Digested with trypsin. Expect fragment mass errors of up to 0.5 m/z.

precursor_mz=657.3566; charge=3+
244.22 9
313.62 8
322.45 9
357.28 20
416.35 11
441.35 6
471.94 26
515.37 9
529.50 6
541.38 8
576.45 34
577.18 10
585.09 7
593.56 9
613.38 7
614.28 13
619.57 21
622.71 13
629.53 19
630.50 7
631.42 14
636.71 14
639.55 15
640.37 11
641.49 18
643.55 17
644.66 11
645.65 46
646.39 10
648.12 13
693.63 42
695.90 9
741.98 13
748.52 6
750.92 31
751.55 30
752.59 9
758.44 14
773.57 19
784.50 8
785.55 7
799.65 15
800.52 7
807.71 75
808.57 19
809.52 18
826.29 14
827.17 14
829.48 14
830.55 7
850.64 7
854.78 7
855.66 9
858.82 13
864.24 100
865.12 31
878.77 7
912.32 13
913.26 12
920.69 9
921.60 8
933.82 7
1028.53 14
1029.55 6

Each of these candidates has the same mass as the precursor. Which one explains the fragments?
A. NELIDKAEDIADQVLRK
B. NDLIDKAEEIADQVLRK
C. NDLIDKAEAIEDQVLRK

NELIDKAEDIADQVLRK, option A. Matched b and y ions by option: 21 for A, 10 for B and 7 for C.

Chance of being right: 99%
Fragment annotation: 864.24 is y15(2+); 807.71 is y14(2+); 693.63 is y12(2+); 576.45 is y15(3+); 750.92 is y13(2+); 471.94 is y8(2+); 357.28 is b3 or b6(2+); 629.53 is y11(2+); 643.55 is y5; 758.44 is y6; 829.48 is y7; 1028.53 is b9; 741.98 is y13-18(2+); 416.35 is y3; 515.37 is y4; 322.45 is y5(2+); 244.22 is b2; 784.50 is b7; 830.55 is y7 iso1; 1029.55 is b9 iso1; 529.50 is y9(2+)